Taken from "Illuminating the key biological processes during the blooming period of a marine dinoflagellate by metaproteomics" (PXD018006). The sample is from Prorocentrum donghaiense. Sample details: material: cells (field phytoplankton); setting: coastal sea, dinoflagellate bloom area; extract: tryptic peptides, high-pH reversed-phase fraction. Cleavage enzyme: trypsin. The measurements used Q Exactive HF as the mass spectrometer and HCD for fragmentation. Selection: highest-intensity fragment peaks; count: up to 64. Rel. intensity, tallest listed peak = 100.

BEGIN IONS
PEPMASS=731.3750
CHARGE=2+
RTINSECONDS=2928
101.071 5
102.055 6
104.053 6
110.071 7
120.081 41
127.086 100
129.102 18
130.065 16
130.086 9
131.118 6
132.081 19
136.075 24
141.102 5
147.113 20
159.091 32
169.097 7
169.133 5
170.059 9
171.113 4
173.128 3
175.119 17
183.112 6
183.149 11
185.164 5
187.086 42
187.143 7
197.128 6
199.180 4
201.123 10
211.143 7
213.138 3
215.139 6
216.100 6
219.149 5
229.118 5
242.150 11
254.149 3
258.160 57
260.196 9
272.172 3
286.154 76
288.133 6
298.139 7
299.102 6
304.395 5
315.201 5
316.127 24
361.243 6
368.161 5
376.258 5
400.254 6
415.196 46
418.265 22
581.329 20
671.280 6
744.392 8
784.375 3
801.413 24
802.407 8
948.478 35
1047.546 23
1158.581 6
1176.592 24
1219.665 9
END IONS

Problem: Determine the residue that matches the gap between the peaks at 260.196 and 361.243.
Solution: The interval measures 101.047 and matches threonine (T), residue mass 101.048.

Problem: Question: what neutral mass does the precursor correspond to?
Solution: 1460.735 Da, the result of (m/z minus 1.00728) times 2.

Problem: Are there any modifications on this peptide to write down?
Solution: No, none to report.

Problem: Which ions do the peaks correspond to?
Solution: 286.15 b2, 258.16 a2, 415.20 b3, 120.08 immonium F, 948.48 y8, 159.09 immonium W, 801.41 y7, 136.08 immonium Y, 316.13 internal WE, 1176.59 y10, 1047.55 y9, 418.27 y4, 147.11 y1, 581.33 y5, 129.10 y1-H2O, 201.12 internal EV-CO, 130.09 y1-NH3, 260.20 y2, 744.39 y6, 187.14 internal TI-CO, 361.24 y3, 215.14 internal TI, 288.13 internal WE-CO, 400.25 y4-H2O, 102.06 immonium E, 1158.58 y10-H2O, 197.13 internal TI-H2O, 368.16 internal FGY, 229.12 internal EV

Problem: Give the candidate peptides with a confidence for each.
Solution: VWEVFGYYGTIK
Estimated confidence: 0.99
Not ruled out: none in contention

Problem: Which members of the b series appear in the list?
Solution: b2 and b3.

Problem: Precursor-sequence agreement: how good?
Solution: The calculated m/z comes out at 731.3743, for an error of +1.0 ppm.

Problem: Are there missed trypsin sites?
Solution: Zero.

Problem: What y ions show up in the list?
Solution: y1, y2, y3, y4, y5, y6, y7, y8, y9 and y10.